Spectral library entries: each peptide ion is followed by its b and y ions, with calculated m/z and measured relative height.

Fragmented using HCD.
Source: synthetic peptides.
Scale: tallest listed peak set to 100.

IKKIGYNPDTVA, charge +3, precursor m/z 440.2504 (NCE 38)
189.123 39 y2+
242.186 74 b2+
352.229 4 b6++
370.281 45 b3+
409.250 54 b7++
457.777 19 b8++
483.365 52 b4+
515.290 51 b9++
540.387 16 b5+
703.450 41 b6+
817.493 100 b7+
1029.573 12 b9+
1130.620 5 b10+

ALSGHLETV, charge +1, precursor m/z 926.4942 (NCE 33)
185.128 3 b2+
219.134 4 y2+
466.241 100 b5+
579.325 57 b6+
598.320 13 y5+
655.341 4 y6+
708.367 35 b7+
742.373 6 y7+
809.415 11 b8+

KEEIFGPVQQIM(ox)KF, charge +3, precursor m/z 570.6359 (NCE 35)
166.086 11 y1+
258.145 5 b2+
277.654 1 y4++
294.181 27 y2+
324.174 2 b5++
341.683 1 y5++
352.684 3 b6++
387.187 4 b3+
401.211 5 b7++
405.713 1 y6++
441.217 22 y3+
450.745 1 b8++
500.271 17 b4+
503.773 3 y8++
514.774 1 b9++
532.284 1 y9++
554.301 13 y4+
578.803 1 b10++
647.340 10 b5+
682.359 11 y5+
704.361 100 b6+
801.414 2 b7+
810.418 11 y6+
900.483 16 b8+
909.486 4 y7+
1006.539 1 y8+
1028.541 3 b9+
1063.560 1 y9+
1156.600 2 b10+

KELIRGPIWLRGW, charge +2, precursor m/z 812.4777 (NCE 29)
205.097 36 y1+
258.145 6 b2+
262.119 11 y2+
371.229 10 b3+
418.220 6 y3+
484.313 5 b4+
531.304 7 y4+
547.329 12 b9++
570.825 5 y9++
603.872 7 b10++
640.414 23 b5+
681.922 76 b11++
683.909 100 y11++
697.436 5 b6+
710.433 9 b12++
717.383 6 y5+
748.430 7 y12++
907.572 10 b8+
927.520 14 y7+
984.541 45 y8+
1093.652 8 b9+
1206.736 5 b10+

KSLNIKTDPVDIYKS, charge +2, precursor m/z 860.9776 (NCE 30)
216.134 10 b2+
234.145 73 y2+
397.208 60 y3+
510.292 32 y4+
548.822 11 b10++
556.345 45 b5+
606.335 85 b11++
625.319 22 y5+
662.877 62 b12++
684.440 21 b6+
744.409 35 b13++
796.930 16 y14++
808.456 46 b14++
821.440 100 y7+
900.515 90 b8+
1037.515 27 y9+
1096.636 16 b10+
1165.610 38 y10+
1211.663 41 b11+
1324.747 59 b12+
1487.810 46 b13+

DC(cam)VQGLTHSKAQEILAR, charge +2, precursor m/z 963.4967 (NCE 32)
175.119 100 y1+
276.065 88 b2+
375.133 50 b3+
472.324 34 y4+
560.213 34 b5+
627.352 32 y11++
683.894 27 y12++
712.404 42 y13++
776.434 39 y14++
800.462 73 y7+
825.968 41 y15++
905.983 85 y16++
1015.589 84 y9+
1152.648 63 y10+
1253.696 76 y11+

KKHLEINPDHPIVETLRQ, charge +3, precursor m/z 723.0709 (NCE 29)
129.102 82 b2++
147.076 61 y1+
257.197 26 b2+
394.256 8 b3+
478.282 41 y8++
507.340 9 b4+
517.309 9 y4+
538.298 15 b9++
546.812 23 y9++
606.828 41 b10++
636.383 7 b5+
646.352 22 y5+
652.852 15 y11++
709.873 11 y12++
711.896 10 b12++
745.420 43 y6+
766.415 9 y13++
830.936 19 y14++
858.504 14 y7+
863.510 7 b7+
887.478 33 y15++
955.557 100 y8+
956.008 36 y16++
1075.589 22 b9+
1092.616 8 y9+
1212.648 13 b10+

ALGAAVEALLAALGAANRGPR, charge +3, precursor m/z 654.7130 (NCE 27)
185.128 18 b2+
242.150 10 b3+
313.187 9 b4+
384.224 7 b5+
483.293 2 b6+
527.299 3 y11++
583.841 3 y12++
612.335 2 b7+
640.383 4 y13++
675.902 10 y14++
740.423 34 y15++
741.411 10 y7+
789.957 29 y16++
825.476 35 y17++
860.995 11 y18++
889.505 100 y19++

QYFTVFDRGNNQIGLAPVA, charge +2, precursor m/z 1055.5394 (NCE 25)
189.123 5 y2+
286.176 100 y3+
292.129 6 b2+
357.213 25 y4+
439.198 5 b3+
527.319 2 y6+
540.245 2 b4+
640.403 3 y7+
671.812 4 b11++
735.842 10 b12++
786.382 2 b6+
792.384 3 b13++
820.894 10 b14++
877.436 6 b15++
912.955 4 b16++
1228.575 3 b10+
1342.617 4 b11+
1470.676 4 b12+
1471.765 8 y14+
1583.760 8 b13+
1640.782 3 b14+
1671.881 2 y16+
1753.866 11 b15+
1824.903 27 b16+